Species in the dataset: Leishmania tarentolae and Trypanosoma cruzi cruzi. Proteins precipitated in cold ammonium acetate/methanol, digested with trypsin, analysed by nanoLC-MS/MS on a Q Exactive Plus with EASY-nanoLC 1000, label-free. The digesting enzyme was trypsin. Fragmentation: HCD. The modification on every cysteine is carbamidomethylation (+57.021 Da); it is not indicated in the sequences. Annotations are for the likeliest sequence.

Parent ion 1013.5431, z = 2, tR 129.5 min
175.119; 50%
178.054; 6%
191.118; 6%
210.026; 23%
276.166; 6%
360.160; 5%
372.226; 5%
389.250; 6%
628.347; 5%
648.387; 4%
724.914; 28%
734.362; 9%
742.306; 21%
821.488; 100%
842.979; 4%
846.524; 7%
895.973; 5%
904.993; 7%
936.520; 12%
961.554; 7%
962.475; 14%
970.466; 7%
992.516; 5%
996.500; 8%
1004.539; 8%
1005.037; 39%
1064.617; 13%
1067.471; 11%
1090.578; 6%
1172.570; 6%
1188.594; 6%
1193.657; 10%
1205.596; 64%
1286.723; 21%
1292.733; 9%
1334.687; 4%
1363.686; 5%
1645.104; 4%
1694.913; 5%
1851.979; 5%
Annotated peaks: 175.119 (y1 +R), 276.166 (y2 +T), 389.250 (y3 +L), 821.488 (y7), 936.520 (y8 +D), 1064.617 (y9 +K), 1193.657 (y10 +E), 1292.733 (y11 +V), 724.914 (y12²⁺ +R), 734.362 (b6), 962.475 (b8 +VE), 1090.578 (b9 +K), 1205.596 (b10 +D), 1851.979 (b16), 372.226 (y3-NH3), 895.973 (y15-NH3²⁺), 191.118 (a2), 1004.539 (prec-H2O²⁺), 1005.037 (prec-NH3²⁺)
First choice: FAPFDRVEKDGVYILTR (prob. 0.99)
Monoisotopic mass: 2025.0684 Da; Explained intensity: 70%; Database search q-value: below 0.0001; Protein's organism: Leishmania tarentolae; Observed mass: 2025.072 Da